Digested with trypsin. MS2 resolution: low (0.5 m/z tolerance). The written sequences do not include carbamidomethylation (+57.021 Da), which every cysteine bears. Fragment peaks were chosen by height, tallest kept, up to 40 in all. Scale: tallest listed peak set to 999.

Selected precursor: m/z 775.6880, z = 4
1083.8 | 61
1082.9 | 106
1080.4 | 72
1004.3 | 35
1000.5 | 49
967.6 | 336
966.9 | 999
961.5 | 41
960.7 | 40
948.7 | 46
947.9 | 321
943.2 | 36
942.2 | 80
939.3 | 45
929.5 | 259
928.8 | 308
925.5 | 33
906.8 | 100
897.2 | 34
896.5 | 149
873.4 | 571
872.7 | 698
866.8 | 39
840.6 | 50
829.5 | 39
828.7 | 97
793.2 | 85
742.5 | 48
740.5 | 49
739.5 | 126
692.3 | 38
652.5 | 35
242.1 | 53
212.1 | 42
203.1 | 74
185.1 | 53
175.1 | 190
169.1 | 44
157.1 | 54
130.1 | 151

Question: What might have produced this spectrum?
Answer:
#1 TTGGPAPVVRPAIAGVATTTSLRADSPPAVIR (0.99)

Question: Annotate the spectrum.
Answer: 966.9 (y30+++), 872.7 (y26+++), 947.9 (y29+++), 928.8 (y28+++), 175.1 (y1), 896.5 (y27+++), 739.5 (y7), 1082.9 (y22++), 906.8 (y18++), 828.7 (y16++), 793.2 (y15++), 942.2 (y19++), 203.1 (b2), 157.1 (y1-H2O), 185.1 (b2-H2O), 242.1 (b3-H2O), 740.5 (y7 iso1), 742.5 (y14++), 652.5 (y6), 925.5 (y9)

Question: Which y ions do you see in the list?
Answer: y1, y6, y7, y9, y14, y15, y16, y18, y19, y22, y26, y27, y28, y29 and y30.

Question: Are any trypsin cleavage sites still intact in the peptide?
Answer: 1, C-terminal to R23.

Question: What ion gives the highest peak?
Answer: m/z 966.9 corresponds to y30+++, i.e. the last 30 residues (GGPAPVVRPAIAGVATTTSLRADSPPAVIR), charge 3+.

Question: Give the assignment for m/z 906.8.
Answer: The m/z 906.8 peak is y18++, meaning the last 18 residues (GVATTTSLRADSPPAVIR), charge 2+.